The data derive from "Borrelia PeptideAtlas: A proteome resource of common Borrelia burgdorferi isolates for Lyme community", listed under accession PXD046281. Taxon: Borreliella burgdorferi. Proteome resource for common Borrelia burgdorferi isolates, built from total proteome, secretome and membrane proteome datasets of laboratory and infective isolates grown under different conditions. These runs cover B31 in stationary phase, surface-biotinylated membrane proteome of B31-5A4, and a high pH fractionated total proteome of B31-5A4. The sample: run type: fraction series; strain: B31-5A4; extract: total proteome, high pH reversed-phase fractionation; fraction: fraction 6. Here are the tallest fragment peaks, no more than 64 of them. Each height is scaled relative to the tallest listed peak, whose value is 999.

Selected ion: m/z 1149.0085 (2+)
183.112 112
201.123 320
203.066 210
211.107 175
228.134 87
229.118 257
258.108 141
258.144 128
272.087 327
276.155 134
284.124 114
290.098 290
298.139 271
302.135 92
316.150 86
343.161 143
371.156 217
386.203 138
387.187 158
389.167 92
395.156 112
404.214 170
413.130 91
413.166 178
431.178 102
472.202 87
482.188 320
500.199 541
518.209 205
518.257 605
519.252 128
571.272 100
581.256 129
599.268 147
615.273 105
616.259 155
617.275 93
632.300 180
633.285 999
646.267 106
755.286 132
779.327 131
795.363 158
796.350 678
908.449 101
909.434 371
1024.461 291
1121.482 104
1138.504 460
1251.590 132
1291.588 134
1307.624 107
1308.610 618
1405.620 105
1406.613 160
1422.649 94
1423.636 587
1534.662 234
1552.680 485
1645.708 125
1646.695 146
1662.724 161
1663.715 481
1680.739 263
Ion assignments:
276.16  y2
404.21  y3
633.29  y5
796.35  y6
909.43  y7
1024.46  y8
1138.50  y9
1251.59  y10
1308.61  y11
1423.64  y12
1552.68  y13
1680.74  y14
229.12  b2
316.15  b3
431.18  b4
518.21  b5
617.28  b6
258.14  y2-H2O
386.20  y3-H2O
387.19  y3-NH3
615.27  y5-H2O
616.26  y5-NH3
779.33  y6-NH3
1121.48  y9-NH3
1291.59  y11-NH3
1405.62  y12-H2O
1406.61  y12-NH3
1534.66  y13-H2O
1662.72  y14-H2O
1663.72  y14-NH3
211.11  b2-H2O
298.14  b3-H2O
413.17  b4-H2O
500.20  b5-H2O
599.27  b6-H2O
201.12  a2
203.07  int(SD)
228.13  int(VQ)
258.11  int(QE)
272.09  int(SDS-H2O)
284.12  int(VSD-H2O)
290.10  int(SDS)
302.14  int(VSD)
343.16  int(LND)
389.17  int(VSDS)
472.20  int(VQED)
Proposed peptide: EVSDSVQEDGLNDLYNN[+0.9840]QEK (confidence 60%); or EVSDSVQEDGLNDLYN[+0.9840]NQEK (confidence 35%)
Precursor neutral mass: 2296.002 Da